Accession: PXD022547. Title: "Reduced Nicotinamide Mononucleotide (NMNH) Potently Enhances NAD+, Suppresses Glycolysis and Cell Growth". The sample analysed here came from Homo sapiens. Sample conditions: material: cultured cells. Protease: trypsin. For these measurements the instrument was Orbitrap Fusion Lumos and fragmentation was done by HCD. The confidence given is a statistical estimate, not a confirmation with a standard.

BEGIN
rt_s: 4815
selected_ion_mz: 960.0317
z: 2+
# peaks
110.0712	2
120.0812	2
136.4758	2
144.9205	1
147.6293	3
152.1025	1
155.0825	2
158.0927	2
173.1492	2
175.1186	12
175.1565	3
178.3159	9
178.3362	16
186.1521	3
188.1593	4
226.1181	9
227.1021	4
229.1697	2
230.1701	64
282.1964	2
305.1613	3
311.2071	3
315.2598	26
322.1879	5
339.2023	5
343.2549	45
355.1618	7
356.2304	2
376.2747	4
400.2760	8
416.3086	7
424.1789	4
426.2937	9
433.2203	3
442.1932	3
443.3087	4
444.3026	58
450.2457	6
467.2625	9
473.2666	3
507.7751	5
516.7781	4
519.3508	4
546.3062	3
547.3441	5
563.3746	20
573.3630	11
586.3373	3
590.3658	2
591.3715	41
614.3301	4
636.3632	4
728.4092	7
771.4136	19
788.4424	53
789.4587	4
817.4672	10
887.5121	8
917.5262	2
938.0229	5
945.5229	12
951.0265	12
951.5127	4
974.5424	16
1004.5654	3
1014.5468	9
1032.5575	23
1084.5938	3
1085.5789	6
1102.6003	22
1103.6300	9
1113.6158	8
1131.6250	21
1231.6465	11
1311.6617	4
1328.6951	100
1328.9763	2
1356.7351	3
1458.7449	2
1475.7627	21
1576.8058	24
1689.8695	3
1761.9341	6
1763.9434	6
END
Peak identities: 175.1186 is y1 +R; 322.1879 is y2 +F; 450.2457 is y3 +Q; 788.4424 is y7; 887.5121 is y8 +V; 974.5424 is y9 +S; 1102.6003 is y10 +Q; 1231.6465 is y11 +E; 1328.6951 is y12 +P; 1475.7627 is y13 +F; 1576.8058 is y14 +T; 343.2549 is b1 +(tmt)-L; 444.3026 is b2 +T; 591.3715 is b3 +F; 817.4672 is b5 +PE; 945.5229 is b6 +Q; 1032.5575 is b7 +S; 1131.6250 is b8 +V; 1356.7351 is b11 +PGA; 158.0927 is y1-17; 305.1613 is y2-17; 433.2203 is y3-17; 546.3062 is y4-17; 771.4136 is y7-17; 1084.5938 is y10-18; 1085.5789 is y10-17; 1311.6617 is y12-17; 1458.7449 is y13-17; 426.2937 is b2-18; 573.3630 is b3-18; 1014.5468 is b7-18; 1113.6158 is b8-18; 315.2598 is a1; 416.3086 is a2; 563.3746 is a3; 917.5262 is a6; 1004.5654 is a7; 1103.6300 is a8; 951.0265 is precursor-18^2+; 951.5127 is precursor-17^2+; 155.0825 is int(PG); 226.1181 is int(PGA); 227.1021 is int(PE); 339.2023 is int(PGAL); 355.1618 is int(PEQ); 442.1932 is int(PEQS); 467.2625 is int(PGALQ); 614.3301 is int(PGALQF); 120.0812 is imm. F; 230.1701 is whole tag
Interpretation: (tmt)-LTFPEQSVPGALQFR (firm)
Mods: a TMT 6/10/11-plex tag on the N-terminus | Chemical formula: C86[13C]4H140N21[15N]O24 | Calculated monoisotopic mass: 1918.0515 Da | Error: -1.4 ppm | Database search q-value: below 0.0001 | Protein: 2'-5'-oligoadenylate synthase 3 (OAS3, Q9Y6K5) | Species: Homo sapiens | Order taken from the database: P9-A11